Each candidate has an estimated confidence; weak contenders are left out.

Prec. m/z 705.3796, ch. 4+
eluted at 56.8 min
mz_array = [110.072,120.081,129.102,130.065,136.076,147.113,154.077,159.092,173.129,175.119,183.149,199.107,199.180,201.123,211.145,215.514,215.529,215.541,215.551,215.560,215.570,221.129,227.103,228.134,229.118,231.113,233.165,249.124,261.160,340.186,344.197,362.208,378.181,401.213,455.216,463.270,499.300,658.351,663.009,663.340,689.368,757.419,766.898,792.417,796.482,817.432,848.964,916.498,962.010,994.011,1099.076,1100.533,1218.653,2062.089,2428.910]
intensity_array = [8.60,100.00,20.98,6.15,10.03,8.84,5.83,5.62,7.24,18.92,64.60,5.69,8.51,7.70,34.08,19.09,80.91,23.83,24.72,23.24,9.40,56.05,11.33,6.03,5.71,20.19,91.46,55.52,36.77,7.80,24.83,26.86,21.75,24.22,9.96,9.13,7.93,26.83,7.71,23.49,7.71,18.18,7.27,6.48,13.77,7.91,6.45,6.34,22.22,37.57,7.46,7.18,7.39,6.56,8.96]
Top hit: LFTFLPLPEIDHIM[+15.9949]QLHVKEPER
Chance of being right: 90%
PTMs: oxidation on M14 | Monoisotopic mass: 2817.4888 Da | Error: +0.2 ppm | Intensity explained: 44% | Bond coverage: 9 of 22 | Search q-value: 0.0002 | From protein: Tyrosine--tRNA ligase, mitochondrial (YARS2, Q9Y2Z4) | Position in protein: 320-342 | Residues whose order the peaks leave open: L1-F2, F4-L5, P6-L7, P8-D11, H12-H17, K19-E20, P21-E22
Annotation:
110.072: imm H
120.081: imm F
175.119: y(1)
233.165: a(2)
261.160: b(2)
340.186: LPE internal
344.197: b(3)-H2O
362.208: b(3)
401.213: y(3)
455.216: PEID internal
658.351: y(5)
663.009: y(16)^3+
689.368: y(11)-H2O^2+
757.419: y(6)
766.898: y(12)^2+
962.010: y(16)-CH4SO^2+
994.011: y(16)^2+
1099.076: y(18)^2+
1218.653: y(10)-CH4SO
2062.089: b(17)

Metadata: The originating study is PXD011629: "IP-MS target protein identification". Experimental condition: material: SDS-PAGE gel band of immunoprecipitate; treatment: immunoprecipitation with monoclonal antibody; extract: antibody pull-down, in-gel digest. Peptides were produced with trypsin as the protease. Peptides were fragmented with HCD.